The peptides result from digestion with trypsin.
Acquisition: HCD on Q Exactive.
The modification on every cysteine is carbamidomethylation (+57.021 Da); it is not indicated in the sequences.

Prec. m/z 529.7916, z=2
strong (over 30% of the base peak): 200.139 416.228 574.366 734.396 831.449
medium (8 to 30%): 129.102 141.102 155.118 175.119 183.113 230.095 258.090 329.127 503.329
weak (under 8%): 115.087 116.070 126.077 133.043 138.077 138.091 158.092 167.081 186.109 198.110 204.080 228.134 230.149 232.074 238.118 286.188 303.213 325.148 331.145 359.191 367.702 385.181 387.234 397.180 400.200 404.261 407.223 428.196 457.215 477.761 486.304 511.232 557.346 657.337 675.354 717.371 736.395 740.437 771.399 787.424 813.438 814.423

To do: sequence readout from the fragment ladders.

Converting the precursor at m/z 529.7916 (2+) to neutral mass gives 1057.569 Da.

From the C-terminus, the y series, with water plus one proton (19.018) as its origin:
y1 175.119: +156.101 = R
y2 303.213: +128.094 = K
y3 404.261: +101.048 = T
y4 503.329: +99.068 = V
y5 574.366: +71.037 = A
y6 734.396: +160.030 = C(+57.02)
y7 831.449: +97.053 = P
Difference between MH+ and the last y ion: 227.13 = a gap, perhaps A + R, or L/I + N, or Q + V

From these steps alone: [227.13]PCAVTKR.

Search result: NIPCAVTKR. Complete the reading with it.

NI accounts for the 227.13 gap (calc. 227.127).
Peptide mass: 1057.570 Da (calculated).

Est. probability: 99%
Peak identities:
200.14 → a2
831.45 → y7
416.23 → y7(2+)
734.40 → y6
574.37 → y5
175.12 → y1
258.09 → PC internal
329.13 → PCA internal
230.10 → PC-CO internal
503.33 → y4
228.13 → b2
814.42 → y7-NH3
404.26 → y3
428.20 → PCAV internal
367.70 → y6(2+)
387.23 → y3-NH3
303.21 → y2
657.34 → PCAVTK internal
230.15 → TK internal
133.04 → C(cam) immonium
717.37 → y6-NH3
232.07 → CA internal
331.15 → CAV internal
286.19 → y2-NH3
158.09 → y1-NH3
204.08 → CA-CO internal
359.19 → y6-NH3(2+)
813.44 → y7-H2O
486.30 → y4-NH3
407.22 → y7-H2O(2+)